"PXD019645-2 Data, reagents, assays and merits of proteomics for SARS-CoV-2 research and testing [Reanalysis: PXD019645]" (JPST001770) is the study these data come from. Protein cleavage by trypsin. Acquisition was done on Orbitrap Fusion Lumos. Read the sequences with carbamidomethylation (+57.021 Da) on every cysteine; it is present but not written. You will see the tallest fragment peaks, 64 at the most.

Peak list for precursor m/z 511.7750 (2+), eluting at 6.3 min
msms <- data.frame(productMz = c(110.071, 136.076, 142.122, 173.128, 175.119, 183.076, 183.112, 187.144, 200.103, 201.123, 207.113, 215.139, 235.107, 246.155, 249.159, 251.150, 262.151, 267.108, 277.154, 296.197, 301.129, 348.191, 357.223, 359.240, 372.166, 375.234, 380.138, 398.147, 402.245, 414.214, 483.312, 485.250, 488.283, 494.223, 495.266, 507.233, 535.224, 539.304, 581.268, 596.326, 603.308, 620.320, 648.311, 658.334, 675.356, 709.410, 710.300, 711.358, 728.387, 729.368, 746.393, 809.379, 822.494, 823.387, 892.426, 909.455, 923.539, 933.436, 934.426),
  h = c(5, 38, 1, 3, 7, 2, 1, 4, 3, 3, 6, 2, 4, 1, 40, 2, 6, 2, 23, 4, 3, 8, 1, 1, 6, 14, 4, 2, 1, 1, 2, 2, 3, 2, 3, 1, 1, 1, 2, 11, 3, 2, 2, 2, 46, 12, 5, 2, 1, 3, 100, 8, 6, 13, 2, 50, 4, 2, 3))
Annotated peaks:
  175.119 y1
  262.151 y2
  375.234 y3
  675.356 y5
  746.393 y6
  909.455 y7
  277.154 b2
  348.191 b3
  648.311 b5
  357.223 y3-18
  495.266 y4-17
  658.334 y5-17
  728.387 y6-18
  729.368 y6-17
  892.426 y7-17
  249.159 a2
  620.320 a5
  173.128 LS-28 internal
  183.112 LS-18 internal
  201.123 LS internal
  207.113 YA-28 internal
  235.107 YA internal
  251.150 HL internal
  301.129 YH internal
  372.166 AYH internal
  414.214 YHL internal
  485.250 AYHL internal
  110.071 imm. H
  136.076 imm. Y
Call: LYAYHLSR
Estimated confidence: 80%
Other contenders: LYAHYLSR (confidence 5%)
More than one sequence is compatible with the scan.